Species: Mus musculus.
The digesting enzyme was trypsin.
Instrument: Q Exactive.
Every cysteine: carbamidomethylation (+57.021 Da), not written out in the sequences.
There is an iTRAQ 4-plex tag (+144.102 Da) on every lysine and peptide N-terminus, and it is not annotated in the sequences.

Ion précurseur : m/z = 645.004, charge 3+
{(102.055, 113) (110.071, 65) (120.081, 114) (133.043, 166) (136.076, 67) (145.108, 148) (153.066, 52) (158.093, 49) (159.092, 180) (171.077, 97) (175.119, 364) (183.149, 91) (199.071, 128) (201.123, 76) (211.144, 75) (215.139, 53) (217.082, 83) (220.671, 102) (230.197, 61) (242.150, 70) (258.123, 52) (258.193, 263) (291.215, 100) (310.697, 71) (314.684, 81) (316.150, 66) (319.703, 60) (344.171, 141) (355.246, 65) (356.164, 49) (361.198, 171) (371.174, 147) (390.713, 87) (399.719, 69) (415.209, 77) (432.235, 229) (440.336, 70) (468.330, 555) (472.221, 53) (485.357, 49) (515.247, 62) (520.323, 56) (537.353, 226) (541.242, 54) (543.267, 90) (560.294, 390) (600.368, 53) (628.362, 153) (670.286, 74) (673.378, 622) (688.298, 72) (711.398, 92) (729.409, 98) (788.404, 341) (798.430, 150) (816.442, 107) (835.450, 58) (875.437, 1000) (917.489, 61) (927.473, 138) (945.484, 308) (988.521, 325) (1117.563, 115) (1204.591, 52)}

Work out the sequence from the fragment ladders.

With a charge of 3+, the precursor at m/z 645.004 amounts to 1931.990 Da as a neutral molecule.

In the y series, reading runs from the C-terminus and begins at water plus a proton (19.018):
y1 175.119: +156.101 = R
y2 361.198: +186.079 = W
y3 432.235: +71.037 = A
y4 560.294: +128.059 = Q
y5 673.378: +113.084 = L/I
y6 788.404: +115.026 = D
y7 875.437: +87.033 = S
y8 988.521: +113.084 = L/I
y9 1117.563: +129.042 = E
y10 1204.591: +87.028 = S
Subtract the last y ion from the whole peptide (MH+): 728.41 = residues left unassigned

b series from the N-terminal end, starting value H+ (1.007):
b1 258.193: +257.186 = L/I with the terminal +144.10
b2 355.246: +97.053 = P
b3 468.330: +113.084 = L/I
b4 628.362: +160.032 = C(+57.02)
b5 729.409: +101.047 = T
b6 816.442: +87.033 = S
b7 945.484: +129.042 = E

Record: peptide IPICTSEISDIQAWR, matched; mass 1931.990 Da, calculated. The ladders do not distinguish L from I.

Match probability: 0.99
Peaks accounted for: 102.055 [E immonium], 133.043 [C(cam) immonium], 145.108 [cleaved tag], 158.093 [y1-NH3], 159.092 [W immonium], 175.119 [y1], 183.149 [internal PI-CO], 199.071 [internal SE-H2O], 201.123 [internal IS], 211.144 [internal PI], 217.082 [internal SE], 230.197 [a1], 242.150 [internal IQ], 258.123 [internal AW], 258.193 [b1], 316.150 [internal ISD], 344.171 [y2-NH3], 355.246 [b2], 361.198 [y2], 371.174 [internal PIC], 415.209 [y3-NH3], 432.235 [y3], 440.336 [a3], 468.330 [b3], 472.221 [internal PICT], 543.267 [y4-NH3], 560.294 [y4], 600.368 [a4], 628.362 [b4], 673.378 [y5], 688.298 [internal PICTSE], 711.398 [b5-H2O], 729.409 [b5], 788.404 [y6], 798.430 [b6-H2O], 816.442 [b6], 875.437 [y7], 917.489 [a7], 927.473 [b7-H2O], 945.484 [b7], 988.521 [y8], 1117.563 [y9], 1204.591 [y10]